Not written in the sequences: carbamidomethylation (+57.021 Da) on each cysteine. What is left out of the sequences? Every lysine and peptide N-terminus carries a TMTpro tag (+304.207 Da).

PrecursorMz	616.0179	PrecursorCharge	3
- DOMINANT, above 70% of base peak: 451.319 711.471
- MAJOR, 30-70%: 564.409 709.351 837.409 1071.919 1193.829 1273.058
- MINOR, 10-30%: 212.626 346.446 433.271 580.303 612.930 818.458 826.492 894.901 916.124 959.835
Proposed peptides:
1. QM[Oxidation]EQVAQFLK 0.99
Modified residues: oxidation on M2 | Theoretical neutral mass: 1845.0316 Da | Bonds covered: 7 of 9 | Protein: Transgelin (TAGLN, Q01995) | Position in protein: 90-99 | Precursor neutral mass: 1845.032 Da
Annotation: 433.271 = b1, 451.319 = y1, 564.409 = y2, 580.303 = b2, 709.351 = b3, 711.471 = y3, 837.409 = b4

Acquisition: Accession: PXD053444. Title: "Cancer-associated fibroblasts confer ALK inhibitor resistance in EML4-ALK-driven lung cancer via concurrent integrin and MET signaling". Source species: Homo sapiens. Recorded for this sample: run type: fraction series; extract: whole proteome (no phospho-enrichment); tmt channels: vehicle (DMSO) or ALK inhibitor (AL1), monoculture or coculture with fibroblasts, 4 replicates each; fraction: 19. Protease used: trypsin. Acquisition instrument: Q Exactive.